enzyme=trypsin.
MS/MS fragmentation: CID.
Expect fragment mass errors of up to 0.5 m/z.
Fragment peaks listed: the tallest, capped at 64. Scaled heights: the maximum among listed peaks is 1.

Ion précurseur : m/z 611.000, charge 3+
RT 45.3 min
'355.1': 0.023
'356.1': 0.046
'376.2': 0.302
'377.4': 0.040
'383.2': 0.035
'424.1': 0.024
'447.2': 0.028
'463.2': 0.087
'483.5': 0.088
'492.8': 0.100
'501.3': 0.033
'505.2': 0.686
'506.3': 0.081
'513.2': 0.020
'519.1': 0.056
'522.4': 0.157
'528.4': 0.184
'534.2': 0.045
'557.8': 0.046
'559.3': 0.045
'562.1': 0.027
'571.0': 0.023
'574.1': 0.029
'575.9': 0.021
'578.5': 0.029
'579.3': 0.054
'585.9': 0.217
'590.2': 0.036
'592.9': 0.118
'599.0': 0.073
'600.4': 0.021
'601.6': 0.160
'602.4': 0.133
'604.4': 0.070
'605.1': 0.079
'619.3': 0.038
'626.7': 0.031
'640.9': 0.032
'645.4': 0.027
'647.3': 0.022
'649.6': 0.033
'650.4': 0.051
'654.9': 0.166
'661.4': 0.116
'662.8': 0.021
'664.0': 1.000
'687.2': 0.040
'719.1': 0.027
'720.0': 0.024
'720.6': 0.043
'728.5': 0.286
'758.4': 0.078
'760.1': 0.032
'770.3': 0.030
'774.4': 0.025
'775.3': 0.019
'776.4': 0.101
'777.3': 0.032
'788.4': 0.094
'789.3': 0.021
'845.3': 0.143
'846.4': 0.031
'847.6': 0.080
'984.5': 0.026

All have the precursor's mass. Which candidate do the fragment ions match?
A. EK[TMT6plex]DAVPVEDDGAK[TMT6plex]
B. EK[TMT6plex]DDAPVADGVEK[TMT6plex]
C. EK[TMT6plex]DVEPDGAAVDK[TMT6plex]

(B)

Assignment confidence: very high
Annotation: y1+ (376.2); b7++ (492.8); y2+ (505.2); y2+ iso1 (506.3); y8++ (522.4); b8++ (528.4); y9++ (557.8); b9++ (585.9); b3+ (602.4); y3+ (604.4); b11-H2O++ (654.9); y4+ (661.4); b11++ (664.0); b12++ (728.5); y5-H2O+ (758.4); b5-H2O+ (770.3); y5+ (776.4); y5+ iso1 (777.3); b5+ (788.4); b5+ iso1 (789.3); b7+ (984.5)